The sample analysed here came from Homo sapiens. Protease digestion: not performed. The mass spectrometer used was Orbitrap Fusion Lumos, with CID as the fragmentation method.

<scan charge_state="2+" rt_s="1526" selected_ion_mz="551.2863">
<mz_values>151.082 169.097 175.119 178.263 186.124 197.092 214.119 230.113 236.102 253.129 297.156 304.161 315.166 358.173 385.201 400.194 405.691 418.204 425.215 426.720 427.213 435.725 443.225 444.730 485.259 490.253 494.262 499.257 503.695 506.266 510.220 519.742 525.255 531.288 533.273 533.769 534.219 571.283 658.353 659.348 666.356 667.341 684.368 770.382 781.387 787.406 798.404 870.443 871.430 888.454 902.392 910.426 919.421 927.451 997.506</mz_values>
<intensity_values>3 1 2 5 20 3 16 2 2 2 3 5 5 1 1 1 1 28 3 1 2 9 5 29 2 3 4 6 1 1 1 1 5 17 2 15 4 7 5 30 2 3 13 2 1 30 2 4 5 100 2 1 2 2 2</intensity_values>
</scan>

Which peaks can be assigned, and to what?
y1 = 175.12 | a2 = 186.12 | b2-NH3 = 197.09 | b2 = 214.12 | int. TQ = 230.11 | b3-H2O = 297.16 | y2 = 304.16 | b3 = 315.17 | int. TQQ = 358.17 | y6-H2O 2+ = 385.20 | y3-H2O = 400.19 | y3 = 418.20 | b4-H2O = 425.22 | y7-H2O 2+ = 435.73 | b4 = 443.23 | y7 2+ = 444.73 | y8-H2O 2+ = 485.26 | y8 2+ = 494.26 | y4 = 531.29 | b5 = 571.28 | y5 = 659.35 | b6-H2O = 666.36 | b6-NH3 = 667.34 | b6 = 684.37 | y6-NH3 = 770.38 | b7-NH3 = 781.39 | y6 = 787.41 | b7 = 798.40 | y7-H2O = 870.44 | y7-NH3 = 871.43 | y7 = 888.45 | b8-NH3 = 910.43 | b8 = 927.45

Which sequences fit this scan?
NVTQQINER, probability 99%

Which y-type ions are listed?
y1, y2, y3, y4, y5, y6, y7 and y8.

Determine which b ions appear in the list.
b2, b3, b4, b5, b6, b7 and b8.

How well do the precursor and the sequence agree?
+0.6 ppm, based on a calculated m/z of 551.2860.